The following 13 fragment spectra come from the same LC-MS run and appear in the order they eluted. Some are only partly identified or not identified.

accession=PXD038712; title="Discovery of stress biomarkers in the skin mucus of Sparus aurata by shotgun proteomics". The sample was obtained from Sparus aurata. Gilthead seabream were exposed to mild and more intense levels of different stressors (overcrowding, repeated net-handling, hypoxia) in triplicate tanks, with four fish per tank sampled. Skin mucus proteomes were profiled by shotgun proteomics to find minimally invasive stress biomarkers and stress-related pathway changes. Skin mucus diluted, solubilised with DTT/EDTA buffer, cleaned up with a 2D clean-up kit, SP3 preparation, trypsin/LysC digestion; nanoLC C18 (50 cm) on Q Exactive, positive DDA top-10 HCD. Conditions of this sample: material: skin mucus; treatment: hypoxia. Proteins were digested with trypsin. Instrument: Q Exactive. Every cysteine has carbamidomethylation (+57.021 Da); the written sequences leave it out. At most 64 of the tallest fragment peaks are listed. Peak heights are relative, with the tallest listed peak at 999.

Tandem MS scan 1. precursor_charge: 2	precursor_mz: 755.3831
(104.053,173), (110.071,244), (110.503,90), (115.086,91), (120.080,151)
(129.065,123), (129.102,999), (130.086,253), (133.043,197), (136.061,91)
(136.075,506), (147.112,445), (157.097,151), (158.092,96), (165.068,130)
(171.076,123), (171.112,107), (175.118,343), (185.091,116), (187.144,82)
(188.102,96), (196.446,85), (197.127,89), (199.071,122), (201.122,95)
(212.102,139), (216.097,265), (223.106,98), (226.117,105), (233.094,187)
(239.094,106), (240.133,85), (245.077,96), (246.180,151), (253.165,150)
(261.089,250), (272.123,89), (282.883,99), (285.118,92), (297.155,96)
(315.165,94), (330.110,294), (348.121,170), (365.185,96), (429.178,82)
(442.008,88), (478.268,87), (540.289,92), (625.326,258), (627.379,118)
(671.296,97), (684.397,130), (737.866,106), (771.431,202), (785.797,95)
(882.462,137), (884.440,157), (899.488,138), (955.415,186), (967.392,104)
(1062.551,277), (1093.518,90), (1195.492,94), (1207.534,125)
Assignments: {"y1 +K": 147.112, "y2 +V": 246.180, "y6": 627.379, "y7 +G": 684.397, "y8 +S": 771.431, "y9 +Q": 899.488, "y10 +Y": 1062.551, "b2 +ME": 261.089, "b3 +S": 348.121, "y1-H2O": 129.102, "y1-NH3": 130.086, "y9-NH3": 882.462, "b3-H2O": 330.110, "b4-H2O": 429.178, "a2": 233.094, "immonium M": 104.053, "immonium Y": 136.075}
Proposed sequence: MESVYQSGPQGVVK with an M+1 precursor
Estimated probability: 90%

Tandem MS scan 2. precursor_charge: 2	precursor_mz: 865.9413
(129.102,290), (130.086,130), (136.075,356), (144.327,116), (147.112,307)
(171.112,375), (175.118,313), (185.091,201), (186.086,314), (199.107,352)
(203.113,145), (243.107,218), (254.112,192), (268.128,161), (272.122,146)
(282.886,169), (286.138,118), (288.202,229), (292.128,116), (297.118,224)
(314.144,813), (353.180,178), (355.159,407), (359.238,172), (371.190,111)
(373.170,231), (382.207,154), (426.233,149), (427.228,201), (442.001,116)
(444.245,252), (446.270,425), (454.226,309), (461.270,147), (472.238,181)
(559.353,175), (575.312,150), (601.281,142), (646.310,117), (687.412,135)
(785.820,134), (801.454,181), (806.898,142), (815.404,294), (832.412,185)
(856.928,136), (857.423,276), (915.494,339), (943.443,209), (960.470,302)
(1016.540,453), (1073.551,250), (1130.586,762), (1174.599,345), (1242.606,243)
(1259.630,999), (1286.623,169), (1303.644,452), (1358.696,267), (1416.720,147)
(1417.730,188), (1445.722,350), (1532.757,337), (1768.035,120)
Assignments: {"y1 +K": 147.112, "y4 +NSL": 461.270, "y5 +N": 575.312, "y7 +QE": 832.412, "y8 +Q": 960.470, "y9 +L": 1073.551, "y10 +T": 1174.599, "y11 +E": 1303.644, "y12 +I": 1416.720, "b2 +AN": 186.086, "b3 +Q": 314.144, "b4 +I": 427.228, "y1-H2O": 129.102, "y1-NH3": 130.086, "y4-NH3": 444.245, "y8-NH3": 943.443, "y11-NH3": 1286.623, "b3-NH3": 297.118, "parent-NH3 2+": 856.928, "internal-QIE-H2O": 353.180, "internal-QIE": 371.190, "internal-QIET": 472.238, "parent-NH3 2+ isotope": 857.423, "y12 isotope": 1417.730}
Proposed sequence: ANQIETLQQENNSLK with an M+1 precursor
Estimated probability: 99%

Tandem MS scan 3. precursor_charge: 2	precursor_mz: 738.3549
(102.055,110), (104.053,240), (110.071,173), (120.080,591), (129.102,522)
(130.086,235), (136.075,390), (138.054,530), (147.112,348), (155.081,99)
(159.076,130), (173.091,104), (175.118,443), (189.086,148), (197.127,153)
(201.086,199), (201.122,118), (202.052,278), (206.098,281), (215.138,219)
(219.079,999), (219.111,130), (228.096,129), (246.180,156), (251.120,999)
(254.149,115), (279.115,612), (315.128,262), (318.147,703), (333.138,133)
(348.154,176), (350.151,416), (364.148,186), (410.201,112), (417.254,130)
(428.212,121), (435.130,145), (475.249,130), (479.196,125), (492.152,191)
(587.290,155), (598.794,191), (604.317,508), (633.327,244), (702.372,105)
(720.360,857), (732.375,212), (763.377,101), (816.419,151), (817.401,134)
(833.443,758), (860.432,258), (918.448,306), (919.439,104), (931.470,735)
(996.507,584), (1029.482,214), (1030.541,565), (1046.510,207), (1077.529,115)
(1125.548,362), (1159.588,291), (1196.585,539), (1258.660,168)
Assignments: {"y1 +R": 175.118, "y3 +NK": 417.254, "y5 +SE": 633.327, "y6 +S": 720.360, "y7 +L": 833.443, "y8 +Y": 996.507, "y9 +E": 1125.548, "y10 +A": 1196.585, "y10 2+": 598.794, "b2 +MF": 279.115, "b3 +A": 350.151, "b4 +E": 479.196, "y7-NH3": 816.419, "a2": 251.120, "internal-FAE": 348.154, "internal-AEY": 364.148, "immonium E": 102.055, "immonium M": 104.053, "immonium F": 120.080, "immonium Y": 136.075}
Proposed sequence: MFAEYLSSENKR with an M+1 precursor
Estimated probability: 99%

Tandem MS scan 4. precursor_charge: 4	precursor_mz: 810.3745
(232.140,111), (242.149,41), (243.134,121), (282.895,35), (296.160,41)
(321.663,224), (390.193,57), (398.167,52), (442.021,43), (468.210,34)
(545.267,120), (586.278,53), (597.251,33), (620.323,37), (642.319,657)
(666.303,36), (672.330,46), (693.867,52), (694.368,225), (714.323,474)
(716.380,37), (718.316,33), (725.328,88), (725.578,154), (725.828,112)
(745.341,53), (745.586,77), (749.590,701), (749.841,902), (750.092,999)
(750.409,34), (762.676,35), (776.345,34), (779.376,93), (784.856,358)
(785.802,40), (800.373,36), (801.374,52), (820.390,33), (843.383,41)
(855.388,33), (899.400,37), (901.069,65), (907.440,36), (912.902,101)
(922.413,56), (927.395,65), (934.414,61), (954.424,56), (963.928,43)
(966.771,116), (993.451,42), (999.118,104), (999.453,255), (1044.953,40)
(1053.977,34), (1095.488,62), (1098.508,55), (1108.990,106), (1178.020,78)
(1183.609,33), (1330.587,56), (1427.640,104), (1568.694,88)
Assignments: {"y2 +GR": 232.140, "y5 +PSE": 545.267, "y6 +P": 642.319, "y6 2+": 321.663, "y7 +H": 779.376, "y7 2+": 390.193, "y8 +Q": 907.440, "y10 2+ +TY": 586.278, "y14": 1568.694, "y14 2+": 784.856, "y20 3+": 762.676, "y21 3+ +L": 800.373, "y22 3+ +E": 843.383, "y25 3+ +TGD": 934.414, "y26 3+ +P": 966.771, "y26 4+": 725.328, "y27 3+ +P": 999.118, "y27 4+": 749.590, "b2 +LE": 243.134, "y14-NH3 2+": 776.345, "internal-PPT": 296.160, "internal-DPGQ": 398.167, "internal-PPTGD": 468.210, "internal-PPTGDE": 597.251, "internal-PSRDFD": 718.316, "y26 4+ isotope": 725.578, "y26 4+ 2nd isotope": 725.828, "y27 4+ isotope": 749.841, "y27 4+ 2nd isotope": 750.092, "y27 3+ isotope": 999.453}
Proposed sequence: LEPPTGDELPSRDFDPGQDTYQHPPSEGR with an M+1 precursor
Estimated probability: 90%

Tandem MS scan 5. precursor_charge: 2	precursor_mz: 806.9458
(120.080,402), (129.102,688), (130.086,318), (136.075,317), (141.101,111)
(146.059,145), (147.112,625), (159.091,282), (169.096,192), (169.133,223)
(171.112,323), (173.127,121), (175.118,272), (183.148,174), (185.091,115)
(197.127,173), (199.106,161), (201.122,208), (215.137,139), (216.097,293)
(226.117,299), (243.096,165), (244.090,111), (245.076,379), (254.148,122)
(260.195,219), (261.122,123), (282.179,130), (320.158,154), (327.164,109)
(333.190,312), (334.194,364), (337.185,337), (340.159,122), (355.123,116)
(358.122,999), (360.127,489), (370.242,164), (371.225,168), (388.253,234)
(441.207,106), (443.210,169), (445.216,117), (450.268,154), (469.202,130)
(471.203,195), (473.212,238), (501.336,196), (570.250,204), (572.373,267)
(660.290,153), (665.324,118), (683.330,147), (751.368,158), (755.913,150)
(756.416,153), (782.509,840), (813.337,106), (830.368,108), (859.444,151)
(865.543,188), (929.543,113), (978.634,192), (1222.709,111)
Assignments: {"y1 +K": 147.112, "y2 +L": 260.195, "y3 +Q": 388.253, "y4 +I": 501.336, "y5 +A": 572.373, "y7 +PI": 782.509, "y8 +M[Oxidation]": 929.543, "y13 2+": 755.913, "b2 +TP": 199.106, "b3 +Q": 327.164, "b4 +N": 441.207, "b5 +E": 570.250, "b6 +L": 683.330, "b7 +M[Oxidation]": 830.368, "y1-H2O": 129.102, "y1-NH3": 130.086, "y3-H2O": 370.242, "y3-NH3": 371.225, "y8-CH4SO": 865.543, "y9-CH4SO": 978.634, "b6-H2O": 665.324, "b7-NH3": 813.337, "a2": 171.112, "internal-PIA": 282.179, "internal-PQN": 340.159, "internal-PQNE": 469.202, "y13 2+ isotope": 756.416}
Proposed sequence: TPQNELM[Oxidation]PIAIQLK with an M+1 precursor
Estimated probability: 99%

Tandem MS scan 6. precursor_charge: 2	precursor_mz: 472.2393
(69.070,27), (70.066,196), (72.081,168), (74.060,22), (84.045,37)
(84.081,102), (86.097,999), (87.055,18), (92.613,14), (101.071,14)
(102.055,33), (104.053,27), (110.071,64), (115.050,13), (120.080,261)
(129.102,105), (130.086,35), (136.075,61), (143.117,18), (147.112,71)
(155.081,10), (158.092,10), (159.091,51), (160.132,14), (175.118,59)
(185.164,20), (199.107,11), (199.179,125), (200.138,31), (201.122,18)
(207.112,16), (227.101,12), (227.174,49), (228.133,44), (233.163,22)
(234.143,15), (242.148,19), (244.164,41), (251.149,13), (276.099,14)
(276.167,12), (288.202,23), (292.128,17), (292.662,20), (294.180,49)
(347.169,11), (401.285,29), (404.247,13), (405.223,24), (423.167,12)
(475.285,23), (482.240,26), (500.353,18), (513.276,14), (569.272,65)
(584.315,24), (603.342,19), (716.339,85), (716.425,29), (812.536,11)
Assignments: {"y1 +K": 147.112, "y2 +F": 294.180, "y4 +GM": 482.240, "y5 +S": 569.272, "y6 +F": 716.339, "b2 +GG": 115.050, "b3 +I": 228.133, "y1-H2O": 129.102, "y1-NH3": 130.086, "y2-H2O": 276.167, "a2": 87.055, "a3": 200.138, "internal-SGM": 276.099, "internal-FSG": 292.128, "internal-FSGM": 423.167, "immonium K-NH3": 84.081, "immonium L/I": 86.097, "immonium M": 104.053, "immonium F": 120.080}
Proposed sequence: GGIFSGMFK
Estimated probability: 90%

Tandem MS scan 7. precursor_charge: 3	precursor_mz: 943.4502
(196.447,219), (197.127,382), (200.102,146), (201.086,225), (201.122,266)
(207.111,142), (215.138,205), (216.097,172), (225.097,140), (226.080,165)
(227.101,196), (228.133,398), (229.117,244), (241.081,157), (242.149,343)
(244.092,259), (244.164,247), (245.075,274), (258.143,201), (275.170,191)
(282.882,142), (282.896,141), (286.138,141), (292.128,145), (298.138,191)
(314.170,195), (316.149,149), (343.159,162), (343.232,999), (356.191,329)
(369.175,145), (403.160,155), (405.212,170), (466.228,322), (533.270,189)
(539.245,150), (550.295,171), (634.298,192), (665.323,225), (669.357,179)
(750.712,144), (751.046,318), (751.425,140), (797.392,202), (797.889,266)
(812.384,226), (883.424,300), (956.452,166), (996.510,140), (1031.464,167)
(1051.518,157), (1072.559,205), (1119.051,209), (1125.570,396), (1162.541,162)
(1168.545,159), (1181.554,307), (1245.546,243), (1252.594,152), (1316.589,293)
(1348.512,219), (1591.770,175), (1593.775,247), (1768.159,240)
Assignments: {"y2 +QK": 275.170, "y4 +QF": 550.295, "y5 +D": 665.323, "y6 +F": 812.384, "y7 +A": 883.424, "y10 +SQM[Oxidation]": 1245.546, "y11 +A": 1316.589, "b2 +AE": 201.086, "b3 +I": 314.170, "b6 +QNL": 669.357, "b9 +QAQ": 996.510, "y2-NH3": 258.143, "y3-NH3": 405.212, "y4-NH3": 533.270, "y10-CH4SO": 1181.554, "y11-CH4SO": 1252.594, "b5-NH3": 539.245, "internal-ISD-H2O": 298.138, "internal-ISD": 316.149, "internal-IQN": 356.191}
Proposed sequence: AEIQNLQAQISDQAASQM[Oxidation]AFDQFQK with an M+2 precursor
Estimated probability: 85%
Other candidates: AEIQNLQAQISDQ[Deamidated]AASQM[Oxidation]AFDQFQK with an M+1 precursor, 5%

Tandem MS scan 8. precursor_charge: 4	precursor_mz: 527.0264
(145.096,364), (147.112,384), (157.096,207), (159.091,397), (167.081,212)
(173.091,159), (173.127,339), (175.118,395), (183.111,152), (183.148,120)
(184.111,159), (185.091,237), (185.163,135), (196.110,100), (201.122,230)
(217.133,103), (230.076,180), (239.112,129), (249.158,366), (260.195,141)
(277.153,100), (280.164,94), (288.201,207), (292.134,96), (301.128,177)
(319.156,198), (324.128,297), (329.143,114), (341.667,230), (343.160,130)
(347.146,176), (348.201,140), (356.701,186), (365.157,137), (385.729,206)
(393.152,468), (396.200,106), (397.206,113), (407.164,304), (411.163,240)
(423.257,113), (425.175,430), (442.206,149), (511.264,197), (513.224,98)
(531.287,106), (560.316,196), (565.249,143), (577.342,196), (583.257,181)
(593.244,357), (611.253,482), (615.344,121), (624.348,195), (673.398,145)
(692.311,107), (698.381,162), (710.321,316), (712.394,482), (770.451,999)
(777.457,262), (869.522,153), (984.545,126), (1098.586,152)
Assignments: {"y1 +K": 147.112, "y2 +L": 260.195, "y3 +Y": 423.257, "y4 +H": 560.316, "y5 +L": 673.398, "y6 +P": 770.451, "y6 2+": 385.729, "y7 +V": 869.522, "y8 +D": 984.545, "y9 +N": 1098.586, "y12 2+ +PSL": 698.381, "b3 +DAH": 324.128, "b4 +T": 425.175, "b5 +W": 611.253, "b6 +V": 710.321, "b4-H2O": 407.164, "b5-H2O": 593.244, "b6-H2O": 692.311, "a5": 583.257, "internal-NDV": 329.143, "internal-LND": 343.160, "internal-PLH": 348.201, "internal-PLHY": 511.264, "internal-PLHYL": 624.348, "immonium W": 159.091}
Proposed sequence: DAHTWVPSLNDVPLHYLK
Estimated probability: 99%

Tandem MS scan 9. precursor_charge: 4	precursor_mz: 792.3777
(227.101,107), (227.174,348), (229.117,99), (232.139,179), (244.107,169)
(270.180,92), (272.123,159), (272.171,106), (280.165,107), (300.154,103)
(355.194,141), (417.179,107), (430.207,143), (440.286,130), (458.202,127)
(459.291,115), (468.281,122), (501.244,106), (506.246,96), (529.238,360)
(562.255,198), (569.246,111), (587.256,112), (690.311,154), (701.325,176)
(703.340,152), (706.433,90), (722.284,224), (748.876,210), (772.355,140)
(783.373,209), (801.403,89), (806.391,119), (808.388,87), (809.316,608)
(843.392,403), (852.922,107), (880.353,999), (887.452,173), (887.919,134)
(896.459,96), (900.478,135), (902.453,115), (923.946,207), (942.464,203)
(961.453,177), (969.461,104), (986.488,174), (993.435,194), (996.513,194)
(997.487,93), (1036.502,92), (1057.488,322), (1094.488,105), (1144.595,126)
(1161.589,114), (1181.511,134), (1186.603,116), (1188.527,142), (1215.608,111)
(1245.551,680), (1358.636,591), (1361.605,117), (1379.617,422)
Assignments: {"y4": 459.291, "y11": 1161.589, "y14 2+ +PTH": 748.876, "y15 2+ +D": 806.391, "y16 2+ +Y": 887.919, "y17 2+ +F": 961.453, "b5": 587.256, "b7 +PV": 783.373, "b8 +L": 896.459, "b9 2+ +D": 506.246, "b5-H2O": 569.246, "b17-NH3 2+": 993.435}
Proposed sequence: YQHSAPVLDCAFYDPTHSWSGGLDAQLK with an M+3 precursor
Estimated probability: 90%

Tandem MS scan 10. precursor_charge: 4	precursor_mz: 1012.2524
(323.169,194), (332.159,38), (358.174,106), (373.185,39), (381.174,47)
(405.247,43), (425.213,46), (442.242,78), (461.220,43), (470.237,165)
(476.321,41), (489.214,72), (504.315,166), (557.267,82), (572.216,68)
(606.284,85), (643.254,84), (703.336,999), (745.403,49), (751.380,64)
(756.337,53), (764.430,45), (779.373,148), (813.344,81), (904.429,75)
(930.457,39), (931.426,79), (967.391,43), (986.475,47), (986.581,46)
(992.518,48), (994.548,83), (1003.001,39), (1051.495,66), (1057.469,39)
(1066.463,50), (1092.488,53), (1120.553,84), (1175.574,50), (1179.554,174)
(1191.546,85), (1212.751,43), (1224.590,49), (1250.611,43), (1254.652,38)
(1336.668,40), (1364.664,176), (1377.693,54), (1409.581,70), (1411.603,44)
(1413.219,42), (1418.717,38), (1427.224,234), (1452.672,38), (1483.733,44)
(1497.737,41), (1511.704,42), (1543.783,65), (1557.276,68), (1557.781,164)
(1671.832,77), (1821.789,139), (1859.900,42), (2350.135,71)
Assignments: {"y3 +FSQ": 381.174, "y5 +PQ": 606.284, "y6 +P": 703.336, "y8 +PM": 931.426, "y10 +PY": 1191.546, "b9": 779.373, "b12 +PPF": 1120.553, "b14 +PF": 1364.664, "b19": 1859.900, "b19 2+": 930.457, "b23": 2350.135, "b23 2+": 1175.574, "b27 2+": 1377.693, "b28 2+ +V": 1427.224, "b30 2+ +PY": 1557.276, "b28-NH3 2+": 1418.717, "a9": 751.380, "a14": 1336.668, "internal-PPQ": 323.169, "internal-PYP": 358.174, "internal-FPQ": 373.185, "internal-PPPL": 405.247, "internal-PQAQ": 425.213, "internal-PFPQ": 470.237, "internal-PYPM": 489.214, "internal-PPPLV": 504.315, "internal-PPQFS": 557.267, "b30 2+ isotope": 1557.781}
Proposed sequence: VGAQTGAGHPPFPFPQAQAPQQHPPPLVPYPMPPQFSQ with an M+2 precursor
Estimated probability: 90%

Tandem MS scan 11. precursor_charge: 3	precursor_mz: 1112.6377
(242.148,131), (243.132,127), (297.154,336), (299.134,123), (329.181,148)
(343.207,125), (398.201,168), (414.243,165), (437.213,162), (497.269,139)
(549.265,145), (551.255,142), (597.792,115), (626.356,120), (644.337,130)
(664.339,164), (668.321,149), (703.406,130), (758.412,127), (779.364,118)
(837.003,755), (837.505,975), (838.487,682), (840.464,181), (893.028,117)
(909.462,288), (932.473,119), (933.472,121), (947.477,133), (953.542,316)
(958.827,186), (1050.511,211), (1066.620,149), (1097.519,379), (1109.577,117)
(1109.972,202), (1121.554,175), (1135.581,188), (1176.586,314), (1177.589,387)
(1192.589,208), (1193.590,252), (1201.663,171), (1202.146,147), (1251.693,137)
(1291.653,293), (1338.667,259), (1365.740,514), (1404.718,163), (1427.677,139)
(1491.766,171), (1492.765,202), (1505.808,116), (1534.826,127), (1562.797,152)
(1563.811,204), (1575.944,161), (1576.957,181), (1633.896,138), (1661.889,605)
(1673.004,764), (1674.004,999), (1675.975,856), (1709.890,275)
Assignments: {"y6": 703.406, "y7 +H": 840.464, "y14": 1575.944, "y15 +P": 1673.004, "y15 2+": 837.003, "b6": 626.356, "b9 +DIV": 953.542, "b10 +I": 1066.620, "b12 +NA": 1251.693, "b13 +N": 1365.740, "b16 +PAQ": 1661.889, "b15-H2O 2+": 758.412, "a16": 1633.896, "internal-LGA": 242.148, "internal-PAQ": 297.154, "internal-LSQ": 329.181, "y15 2+ isotope": 837.505, "y14 isotope": 1576.957, "y15 isotope": 1674.004}
Proposed sequence: DLGALRDIVINANPAQPPLSLLVLHSLLSQR with an M+2 precursor
Estimated probability: 90%

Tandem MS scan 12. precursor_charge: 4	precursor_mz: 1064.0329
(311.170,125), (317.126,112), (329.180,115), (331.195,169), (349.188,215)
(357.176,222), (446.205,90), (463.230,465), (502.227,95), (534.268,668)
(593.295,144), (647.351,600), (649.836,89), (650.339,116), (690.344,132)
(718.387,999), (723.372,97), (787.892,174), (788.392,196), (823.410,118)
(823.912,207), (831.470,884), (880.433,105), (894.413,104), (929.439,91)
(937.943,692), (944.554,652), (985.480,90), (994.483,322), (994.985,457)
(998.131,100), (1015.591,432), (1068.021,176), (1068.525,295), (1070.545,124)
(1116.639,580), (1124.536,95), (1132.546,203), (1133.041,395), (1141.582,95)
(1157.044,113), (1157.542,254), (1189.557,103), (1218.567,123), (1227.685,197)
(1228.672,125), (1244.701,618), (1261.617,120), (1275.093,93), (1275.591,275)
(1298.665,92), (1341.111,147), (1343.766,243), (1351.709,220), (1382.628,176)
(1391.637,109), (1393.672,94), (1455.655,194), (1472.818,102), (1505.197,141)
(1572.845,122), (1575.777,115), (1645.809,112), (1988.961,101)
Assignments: {"y3 +MAK": 349.188, "y4 +N": 463.230, "y5 +A": 534.268, "y6 +L": 647.351, "y7 +A": 718.387, "y8 +L": 831.470, "y9 +L": 944.554, "y10 +A": 1015.591, "y11 +T": 1116.639, "y12 +Q": 1244.701, "y13 +V": 1343.766, "b11 2+": 593.295, "b12 +I": 1298.665, "b12 2+": 649.836, "b13 2+ +F": 723.372, "b14 2+ +E": 787.892, "b15 +A": 1645.809, "b15 2+": 823.410, "b16 2+ +N": 880.433, "b17 2+ +D": 937.943, "b18 2+ +L": 994.483, "b19 2+ +F": 1068.021, "b20 2+ +E": 1132.546, "b22 2+ +N[Deamidated]G": 1218.567, "b23 2+ +N": 1275.591, "b24 2+ +M": 1341.111, "b24 3+": 894.413, "b25 2+ +T": 1391.637, "b26 2+ +Q": 1455.655, "b27 2+ +V": 1505.197, "y4-NH3": 446.205, "b4-H2O": 357.176, "b7-H2O": 690.344, "b17-NH3 2+": 929.439, "b18-H2O 2+": 985.480, "b25-H2O 2+": 1382.628, "internal-TQV-H2O": 311.170, "internal-ANM": 317.126, "internal-TQV": 329.180, "b12 2+ isotope": 650.339, "b14 2+ isotope": 788.392, "b15 2+ isotope": 823.912, "b18 2+ isotope": 994.985, "b19 2+ isotope": 1068.525, "b20 2+ isotope": 1133.041}
Proposed sequence: ATTTYGLKPHDIFEANDLFEN[Deamidated]GNMTQVQTALLALANMAK
Estimated probability: 80%
Other candidates: ATTTYGLKPHDIFEANDLFENGN[Deamidated]MTQVQTALLALANMAK, 10%

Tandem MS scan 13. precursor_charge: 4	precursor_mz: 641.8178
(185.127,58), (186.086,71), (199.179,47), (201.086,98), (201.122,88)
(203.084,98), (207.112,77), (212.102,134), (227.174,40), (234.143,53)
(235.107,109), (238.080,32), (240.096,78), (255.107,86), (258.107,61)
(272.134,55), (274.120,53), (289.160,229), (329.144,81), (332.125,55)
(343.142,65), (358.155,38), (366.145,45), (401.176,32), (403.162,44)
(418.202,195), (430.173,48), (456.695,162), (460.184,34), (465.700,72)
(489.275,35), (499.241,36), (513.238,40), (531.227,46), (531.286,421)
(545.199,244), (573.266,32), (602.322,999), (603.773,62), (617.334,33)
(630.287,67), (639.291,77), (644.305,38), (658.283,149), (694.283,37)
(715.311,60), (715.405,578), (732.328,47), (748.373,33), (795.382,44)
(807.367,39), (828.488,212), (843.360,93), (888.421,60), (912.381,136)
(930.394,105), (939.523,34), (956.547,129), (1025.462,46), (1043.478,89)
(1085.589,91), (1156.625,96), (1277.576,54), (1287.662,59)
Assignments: {"y2 +NR": 289.160, "y3 +E": 418.202, "y4 +L": 531.286, "y5 +A": 602.322, "y6 +I": 715.405, "y7 +L": 828.488, "y8 +Q": 956.547, "y9 +E": 1085.589, "y10 +A": 1156.625, "y11 +M": 1287.662, "b2 +PN": 212.102, "b3 +M": 343.142, "b4 +S": 430.173, "b5 +D": 545.199, "b6 +L": 658.283, "b8 +GQ": 843.360, "b9 +S": 930.394, "b10 +L": 1043.478, "b12 +YA": 1277.576, "y2-NH3": 272.134, "y3-NH3": 401.176, "y8-NH3": 939.523, "b9-H2O": 912.381, "b10-H2O": 1025.462, "a6": 630.287, "internal-IA": 185.127, "internal-GQ": 186.086, "internal-LI-CO": 199.179, "internal-AE": 201.086, "internal-SL": 201.122, "internal-AM": 203.084, "internal-YA-CO": 207.112, "internal-LI": 227.174, "internal-YA": 235.107, "internal-EQ-H2O": 240.096, "internal-EQ": 258.107, "internal-AMA": 274.120, "internal-AEQ": 329.144, "internal-MAE": 332.125, "internal-YAM": 366.145, "internal-AMAE": 403.162, "internal-MAEQ": 460.184}
Proposed sequence: PNMSDLGQSLYAMAEQLIALENR
Estimated probability: 99%